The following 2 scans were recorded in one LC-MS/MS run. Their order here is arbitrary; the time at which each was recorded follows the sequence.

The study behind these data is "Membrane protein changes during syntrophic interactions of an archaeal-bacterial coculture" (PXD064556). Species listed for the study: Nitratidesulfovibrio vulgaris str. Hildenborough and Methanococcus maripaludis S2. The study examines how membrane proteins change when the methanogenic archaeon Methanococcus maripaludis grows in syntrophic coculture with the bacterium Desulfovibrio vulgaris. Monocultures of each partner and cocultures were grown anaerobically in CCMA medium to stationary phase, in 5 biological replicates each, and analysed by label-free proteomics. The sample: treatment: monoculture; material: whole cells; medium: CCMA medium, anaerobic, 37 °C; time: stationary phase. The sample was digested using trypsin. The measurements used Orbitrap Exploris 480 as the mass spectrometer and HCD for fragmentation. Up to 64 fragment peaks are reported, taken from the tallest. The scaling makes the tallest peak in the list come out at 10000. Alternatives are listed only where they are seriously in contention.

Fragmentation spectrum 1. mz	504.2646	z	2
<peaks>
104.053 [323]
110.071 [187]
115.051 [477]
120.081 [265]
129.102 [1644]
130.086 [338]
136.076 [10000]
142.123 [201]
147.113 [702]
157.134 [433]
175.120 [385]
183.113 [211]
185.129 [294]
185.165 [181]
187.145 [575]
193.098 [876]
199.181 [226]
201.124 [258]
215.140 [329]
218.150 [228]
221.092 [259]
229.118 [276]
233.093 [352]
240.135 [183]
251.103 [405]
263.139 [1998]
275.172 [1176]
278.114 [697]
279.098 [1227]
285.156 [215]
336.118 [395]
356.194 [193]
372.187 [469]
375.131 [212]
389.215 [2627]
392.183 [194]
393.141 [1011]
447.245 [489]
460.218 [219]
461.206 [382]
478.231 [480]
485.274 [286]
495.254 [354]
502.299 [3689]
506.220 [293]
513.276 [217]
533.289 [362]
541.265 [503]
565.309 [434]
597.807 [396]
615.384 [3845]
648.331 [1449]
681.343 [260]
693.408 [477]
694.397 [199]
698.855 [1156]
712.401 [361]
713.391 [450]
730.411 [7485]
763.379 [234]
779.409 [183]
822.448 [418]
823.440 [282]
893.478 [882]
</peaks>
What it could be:
1. GGYDLINGAK, 99%
What each peak is:
b2: 115.05
y1-H2O: 129.10
y1-NH3: 130.09
Y immonium: 136.08
y1: 147.11
int. GY-CO: 193.10
y2-NH3: 201.12
y2: 218.15
int. GY: 221.09
int. DL: 229.12
int. YD-CO: 251.10
y3: 275.17
b3: 278.11
int. YD: 279.10
int. ING: 285.16
int. GYD: 336.12
int. INGA: 356.19
y4-NH3: 372.19
b4-H2O: 375.13
y4: 389.22
int. YDL: 392.18
b4: 393.14
y8^2: 447.25
a5: 478.23
y5-NH3: 485.27
p-H2O^2: 495.25
y5: 502.30
b5: 506.22
y6: 615.38
y7-H2O: 712.40
y7-NH3: 713.39
y7: 730.41
y8: 893.48
RT (min): 20.9

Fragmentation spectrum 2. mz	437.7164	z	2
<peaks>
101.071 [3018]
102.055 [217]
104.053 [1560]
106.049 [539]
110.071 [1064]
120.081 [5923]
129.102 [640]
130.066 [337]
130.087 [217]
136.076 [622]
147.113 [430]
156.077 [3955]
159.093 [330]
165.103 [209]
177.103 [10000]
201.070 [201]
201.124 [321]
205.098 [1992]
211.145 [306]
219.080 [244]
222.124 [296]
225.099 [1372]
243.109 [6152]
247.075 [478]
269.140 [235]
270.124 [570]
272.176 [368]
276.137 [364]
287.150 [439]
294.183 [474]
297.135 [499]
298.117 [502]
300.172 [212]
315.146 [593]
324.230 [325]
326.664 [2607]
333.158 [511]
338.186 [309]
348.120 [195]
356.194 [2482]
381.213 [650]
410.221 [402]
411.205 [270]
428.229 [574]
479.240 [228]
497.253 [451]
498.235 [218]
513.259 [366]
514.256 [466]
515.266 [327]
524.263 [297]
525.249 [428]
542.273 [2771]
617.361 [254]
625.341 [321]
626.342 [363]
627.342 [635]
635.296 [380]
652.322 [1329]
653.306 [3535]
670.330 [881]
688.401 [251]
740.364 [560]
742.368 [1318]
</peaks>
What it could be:
1. GFQWLSH, 98%
What each peak is:
Q immonium: 101.07
H immonium: 110.07
F immonium: 120.08
y1: 156.08
W immonium: 159.09
a2: 177.10
int. LS: 201.12
b2: 205.10
y2-H2O: 225.10
y2: 243.11
int. WL-CO: 272.18
int. FQ: 276.14
int. WL: 300.17
b3-H2O: 315.15
y5-H2O^2: 326.66
b3: 333.16
y3-H2O: 338.19
y3: 356.19
int. QWL: 428.23
int. QWLS: 515.27
y4-H2O: 524.26
y4: 542.27
y5-H2O: 652.32
y5-NH3: 653.31
y5: 670.33
RT (min): 30.4